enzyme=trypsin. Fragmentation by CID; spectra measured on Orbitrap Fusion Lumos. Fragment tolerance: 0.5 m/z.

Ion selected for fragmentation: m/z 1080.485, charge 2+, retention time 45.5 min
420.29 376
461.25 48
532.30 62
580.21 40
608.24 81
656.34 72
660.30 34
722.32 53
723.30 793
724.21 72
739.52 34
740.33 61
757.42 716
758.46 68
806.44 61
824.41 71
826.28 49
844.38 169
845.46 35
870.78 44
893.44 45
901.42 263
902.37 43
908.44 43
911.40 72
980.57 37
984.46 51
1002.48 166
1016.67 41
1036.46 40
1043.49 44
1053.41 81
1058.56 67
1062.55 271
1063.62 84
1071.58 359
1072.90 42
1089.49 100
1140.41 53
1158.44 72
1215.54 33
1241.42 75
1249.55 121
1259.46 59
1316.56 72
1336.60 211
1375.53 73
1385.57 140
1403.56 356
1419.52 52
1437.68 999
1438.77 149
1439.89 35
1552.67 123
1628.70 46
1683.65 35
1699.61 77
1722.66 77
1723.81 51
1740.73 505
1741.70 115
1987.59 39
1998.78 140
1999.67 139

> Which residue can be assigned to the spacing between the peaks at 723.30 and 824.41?
The difference is 101.11, which corresponds to threonine (T), residue mass 101.05.

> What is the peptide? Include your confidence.
[+304.2071]-DGMDTSC[+57.0215]STGSPGAATANR, 99%

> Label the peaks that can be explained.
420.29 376 b1
461.25 48 y4
532.30 62 y5
580.21 40 a3
608.24 81 b3
656.34 72 ?
660.30 34 y7
722.32 53 ?
723.30 793 b4
724.21 72 b4 iso1
739.52 34 y8-H2O
740.33 61 y8-NH3
757.42 716 y8
758.46 68 y8 iso1
806.44 61 b5-H2O
824.41 71 b5
826.28 49 ?
844.38 169 y9
845.46 35 y9 iso1
870.78 44 y18++
893.44 45 b6-H2O
901.42 263 y10
902.37 43 y10 iso1
908.44 43 ?
911.40 72 b6
980.57 37 ?
984.46 51 y11-H2O
1002.48 166 y11
1016.67 41 ?
1036.46 40 ?
1043.49 44 a7
1053.41 81 b7-H2O
1058.56 67 ?
1062.55 271 ?
1063.62 84 ?
1071.58 359 precursor-H2O++
1072.90 42 ?
1089.49 100 y12
1140.41 53 b8-H2O
1158.44 72 b8
1215.54 33 ?
1241.42 75 b9-H2O
1249.55 121 y13
1259.46 59 b9
1316.56 72 b10
1336.60 211 y14
1375.53 73 a11
1385.57 140 b11-H2O
1403.56 356 b11
1419.52 52 ?
1437.68 999 y15
1438.77 149 y15 iso1
1439.89 35 ?
1552.67 123 y16
1628.70 46 b14
1683.65 35 y17
1699.61 77 b15
1722.66 77 y18-H2O
1723.81 51 y18-H2O iso1
1740.73 505 y18
1741.70 115 y18 iso1
1987.59 39 ?
1998.78 140 ?
1999.67 139 ?

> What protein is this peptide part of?
Sphingosine 1-phosphate receptor 5 (S1pr5, Q9JKM5), residues 374 to 392.

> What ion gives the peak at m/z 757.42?
That peak, m/z 757.42, is y8: the last 8 residues (PGAATANR), charge 1+.

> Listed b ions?
b1, b3, b4, b5, b6, b8, b9, b10, b11, b14 and b15.

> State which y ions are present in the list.
y4, y5, y7, y8, y9, y10, y11, y12, y13, y14, y15, y16, y17 and y18.